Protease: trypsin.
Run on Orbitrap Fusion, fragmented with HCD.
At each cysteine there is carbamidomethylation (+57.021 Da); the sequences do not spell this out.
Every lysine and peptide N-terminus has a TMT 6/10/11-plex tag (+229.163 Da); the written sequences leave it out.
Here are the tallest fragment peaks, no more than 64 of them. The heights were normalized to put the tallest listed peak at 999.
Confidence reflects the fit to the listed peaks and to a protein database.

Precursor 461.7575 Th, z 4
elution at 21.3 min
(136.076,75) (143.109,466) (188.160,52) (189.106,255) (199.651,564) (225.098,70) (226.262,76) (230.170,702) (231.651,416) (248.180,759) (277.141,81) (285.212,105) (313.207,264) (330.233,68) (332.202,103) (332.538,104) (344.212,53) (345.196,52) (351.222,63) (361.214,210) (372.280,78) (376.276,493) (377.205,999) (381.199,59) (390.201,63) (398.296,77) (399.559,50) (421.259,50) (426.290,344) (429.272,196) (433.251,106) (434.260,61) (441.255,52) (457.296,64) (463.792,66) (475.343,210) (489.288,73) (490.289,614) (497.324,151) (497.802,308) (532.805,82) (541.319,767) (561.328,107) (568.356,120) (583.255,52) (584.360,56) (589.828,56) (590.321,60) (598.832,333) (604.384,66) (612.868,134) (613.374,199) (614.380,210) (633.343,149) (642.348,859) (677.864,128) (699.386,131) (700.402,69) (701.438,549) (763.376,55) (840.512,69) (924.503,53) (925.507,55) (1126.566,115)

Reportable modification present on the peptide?
Yes, the peptide bears oxidation on M1.

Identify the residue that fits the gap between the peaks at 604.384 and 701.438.
The gap is 97.054, which matches proline (P), residue mass 97.053.

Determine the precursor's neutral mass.
Mass (neutral) 1843.001 Da, computed as (m/z − 1.00728) × 4.

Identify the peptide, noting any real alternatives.
1) M[+15.9949]IASDSHRPEVK | 0.99

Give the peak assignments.
376.276 [y1+], 475.343 [y2+], 604.384 [y3+], 701.438 [y4+], 351.222 [y4++], 429.272 [y5++], 497.802 [y6++], 332.202 [y6+++], 541.319 [y7++], 361.214 [y7+++], 598.832 [y8++], 399.559 [y8+++], 642.348 [y9++], 677.864 [y10++], 377.205 [b1+], 490.289 [b2+], 561.328 [b3+], 763.376 [b5+], 840.512 [y5-NH3+], 489.288 [y6-NH3++], 532.805 [y7-NH3++], 589.828 [y8-H2O++], 590.321 [y8-NH3++], 633.343 [y9-H2O++], 426.290 [b2-CH4SO+], 497.324 [b3-CH4SO+], 584.360 [b4-CH4SO+], 699.386 [b5-CH4SO+], 225.098 [SH internal], 381.199 [SHR internal], 230.170 [intact tag], 332.538 [y6+++ isotope]

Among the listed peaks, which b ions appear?
b1, b2, b3 and b5.

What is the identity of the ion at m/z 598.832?
m/z 598.832 represents y8++, namely the last 8 residues (DSHRPEVK), charge 2+.

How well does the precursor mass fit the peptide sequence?
Calculated m/z: 461.7580; error: -1.0 ppm.